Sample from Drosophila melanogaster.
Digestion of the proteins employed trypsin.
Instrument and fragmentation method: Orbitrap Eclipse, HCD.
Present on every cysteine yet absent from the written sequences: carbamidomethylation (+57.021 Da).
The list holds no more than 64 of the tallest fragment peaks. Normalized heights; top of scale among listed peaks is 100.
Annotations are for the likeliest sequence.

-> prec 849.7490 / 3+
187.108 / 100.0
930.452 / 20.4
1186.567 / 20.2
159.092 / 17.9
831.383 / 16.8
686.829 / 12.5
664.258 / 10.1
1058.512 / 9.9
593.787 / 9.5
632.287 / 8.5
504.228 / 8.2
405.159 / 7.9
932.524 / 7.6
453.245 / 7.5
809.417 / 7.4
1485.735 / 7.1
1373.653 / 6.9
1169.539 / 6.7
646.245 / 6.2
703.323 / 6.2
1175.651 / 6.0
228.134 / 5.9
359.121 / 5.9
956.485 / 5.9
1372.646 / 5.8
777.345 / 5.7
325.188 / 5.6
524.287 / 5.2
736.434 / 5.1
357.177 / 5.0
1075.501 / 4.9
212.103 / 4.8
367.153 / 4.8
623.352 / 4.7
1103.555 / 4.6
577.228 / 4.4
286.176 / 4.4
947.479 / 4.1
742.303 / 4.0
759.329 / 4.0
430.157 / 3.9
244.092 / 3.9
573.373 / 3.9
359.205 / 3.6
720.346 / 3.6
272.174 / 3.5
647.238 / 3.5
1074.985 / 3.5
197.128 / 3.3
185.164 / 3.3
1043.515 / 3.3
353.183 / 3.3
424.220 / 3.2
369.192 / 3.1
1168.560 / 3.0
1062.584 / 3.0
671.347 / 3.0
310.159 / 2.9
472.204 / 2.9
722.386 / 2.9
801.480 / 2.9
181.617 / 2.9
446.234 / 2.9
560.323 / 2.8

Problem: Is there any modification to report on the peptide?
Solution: No, none to report.

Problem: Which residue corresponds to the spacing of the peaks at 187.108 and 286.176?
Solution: The gap comes to 99.068. The residue that fits is valine (V), residue mass 99.068.

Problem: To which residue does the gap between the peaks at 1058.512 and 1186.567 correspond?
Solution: The peaks are 128.055 apart, matching glutamine (Q) with residue mass 128.059.

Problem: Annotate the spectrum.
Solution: 187.11 is y2 +PA; 286.18 is y3 +V; 405.16 is b3 +CPF; 504.23 is b4 +V; 632.29 is b5 +Q; 703.32 is b6 +A; 831.38 is b7 +Q; 930.45 is b8 +V; 1058.51 is b9 +Q; 1186.57 is b10 +Q; 1372.65 is b11 +W; 1485.74 is b12 +I; 1168.56 is b10-H2O; 1169.54 is b10-NH3; 197.13 is int. VP; 228.13 is int. VQ; 244.09 is int. NE; 357.18 is int. NEI; 359.12 is int. DNE; 430.16 is int. ADNE; 472.20 is int. DNEI; 671.35 is int. PFVQAQ; 159.09 is immonium W; 1373.65 is b11 iso1

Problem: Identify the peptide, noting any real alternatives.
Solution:
1) CPFVQAQVQQWISFADNEIVPA | 99%

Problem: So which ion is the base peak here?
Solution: Assignment for m/z 187.108: y2, i.e. the last 2 residues (PA), charge 1+.

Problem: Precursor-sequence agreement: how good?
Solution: The m/z calculates to 849.7494, so the error is -0.5 ppm.

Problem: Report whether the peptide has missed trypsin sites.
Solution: Missed cleavages: none.

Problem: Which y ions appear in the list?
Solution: y2 and y3.